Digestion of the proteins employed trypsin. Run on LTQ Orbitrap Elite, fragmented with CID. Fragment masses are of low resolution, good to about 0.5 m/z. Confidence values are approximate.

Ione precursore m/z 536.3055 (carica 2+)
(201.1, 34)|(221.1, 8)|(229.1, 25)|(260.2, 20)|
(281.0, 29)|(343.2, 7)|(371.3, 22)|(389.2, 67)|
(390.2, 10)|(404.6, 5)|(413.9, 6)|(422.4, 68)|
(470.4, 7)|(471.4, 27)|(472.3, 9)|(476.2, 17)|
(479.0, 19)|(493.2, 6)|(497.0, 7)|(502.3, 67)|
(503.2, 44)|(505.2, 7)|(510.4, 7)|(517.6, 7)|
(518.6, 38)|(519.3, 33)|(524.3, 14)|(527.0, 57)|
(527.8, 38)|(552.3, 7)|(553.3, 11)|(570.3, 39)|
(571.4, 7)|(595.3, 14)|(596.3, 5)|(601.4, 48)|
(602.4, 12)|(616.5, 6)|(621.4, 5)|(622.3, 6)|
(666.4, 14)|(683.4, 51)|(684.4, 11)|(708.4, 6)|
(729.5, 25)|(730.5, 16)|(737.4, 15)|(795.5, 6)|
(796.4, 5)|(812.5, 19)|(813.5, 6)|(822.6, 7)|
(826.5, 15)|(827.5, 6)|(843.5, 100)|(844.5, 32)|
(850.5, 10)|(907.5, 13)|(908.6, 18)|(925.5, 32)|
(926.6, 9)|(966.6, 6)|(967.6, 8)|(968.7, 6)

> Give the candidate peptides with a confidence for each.
DLNQVIEIK (prob. 99%)

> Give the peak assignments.
843.5 (y7) | 422.4 (y7²⁺) | 502.3 (y4) | 389.2 (y3) | 527.0 (precursor-H2O²⁺) | 683.4 (b6) | 601.4 (y5) | 570.3 (b5) | 201.1 (a2) | 925.5 (b8) | 844.5 (y7+i) | 471.4 (b4) | 729.5 (y6) | 229.1 (b2) | 371.3 (y3-H2O) | 260.2 (y2) | 479.0 (y8²⁺) | 812.5 (b7) | 826.5 (y7-NH3) | 666.4 (b6-NH3) | 907.5 (b8-H2O) | 602.4 (y5+i) | 684.4 (b6+i) | 553.3 (b5-NH3) | 390.2 (y3+i) | 472.3 (b4+i) | 926.6 (b8+i) | 552.3 (b5-H2O) | 343.2 (b3) | 571.4 (b5+i) | 827.5 (y7-NH3+i) | 813.5 (b7+i) | 795.5 (b7-NH3)

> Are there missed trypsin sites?
No missed sites.

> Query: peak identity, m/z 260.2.
The peak at m/z 260.2 comes from y2, that is, the last 2 residues (IK), charge 1+.

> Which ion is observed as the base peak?
At m/z 843.5 the ion is y7, which denotes the last 7 residues (NQVIEIK), charge 1+.